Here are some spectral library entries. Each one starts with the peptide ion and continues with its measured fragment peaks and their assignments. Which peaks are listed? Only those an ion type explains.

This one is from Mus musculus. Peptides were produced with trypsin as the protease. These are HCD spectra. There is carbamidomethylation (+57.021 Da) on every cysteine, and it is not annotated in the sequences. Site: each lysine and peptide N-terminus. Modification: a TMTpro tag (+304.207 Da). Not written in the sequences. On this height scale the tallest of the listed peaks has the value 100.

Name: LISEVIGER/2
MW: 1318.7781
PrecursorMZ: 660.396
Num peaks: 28
157.11 5 y1-H2O
158.09 18 y1-NH3
175.12 100 y1
287.13 4 y2-NH3
305.21 16 tag ion
316.15 5 internal-SEV
344.16 24 y3-NH3
361.18 9 y3
390.30 17 a1
418.30 63 b1
457.24 14 y4-NH3
474.27 8 y4
531.38 30 b2
573.34 39 y5
618.41 12 b3
651.39 24 precursor-H2O^2
702.38 7 y6
719.46 6 a4
729.45 6 b4-H2O
747.46 58 b4
789.41 36 y7
818.53 6 a5
846.53 63 b5
902.49 75 y8
959.61 32 b6
1016.64 12 b7
1117.68 5 a8
1145.67 27 b8
Match confidence: 0.99